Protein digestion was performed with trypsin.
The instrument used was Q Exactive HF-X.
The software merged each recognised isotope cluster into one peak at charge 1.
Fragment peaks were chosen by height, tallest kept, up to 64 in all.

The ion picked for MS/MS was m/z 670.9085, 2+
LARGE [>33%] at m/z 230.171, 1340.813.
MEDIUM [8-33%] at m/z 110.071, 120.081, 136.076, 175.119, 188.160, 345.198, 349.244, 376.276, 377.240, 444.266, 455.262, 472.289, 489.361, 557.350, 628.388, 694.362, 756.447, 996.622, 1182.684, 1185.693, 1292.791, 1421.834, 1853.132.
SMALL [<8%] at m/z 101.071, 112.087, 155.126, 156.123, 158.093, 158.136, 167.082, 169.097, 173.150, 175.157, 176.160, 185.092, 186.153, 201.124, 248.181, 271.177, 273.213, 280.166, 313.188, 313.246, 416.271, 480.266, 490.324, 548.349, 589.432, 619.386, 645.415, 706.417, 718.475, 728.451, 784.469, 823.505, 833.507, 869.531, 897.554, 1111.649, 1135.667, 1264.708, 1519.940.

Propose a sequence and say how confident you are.
[TMT6plex]-DVLAQLPSLR (near certain)

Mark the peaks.
tag ion (230.171), precursor+ (1340.813), y1+ (175.119), b1+ (345.198), b4+ (628.388), b5+ (756.447), b3+ (557.350), y4-NH3+ (455.262), b2+ (444.266), y9+ (996.622), y4+ (472.289), b6+ (869.531), a2+ (416.271), y8+ (897.554), y7+ (784.469), y1-NH3+ (158.093), y2-NH3+ (271.177), imm(Q) (101.071), LAQ internal (313.188), a5+ (728.451), imm(R-NH3) (112.087)

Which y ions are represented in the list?
y1, y4, y7, y8 and y9.

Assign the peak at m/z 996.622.
It is y9+ at m/z 996.622: the last 9 residues (VLAQLPSLR), charge 1+.

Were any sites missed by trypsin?
The peptide contains none.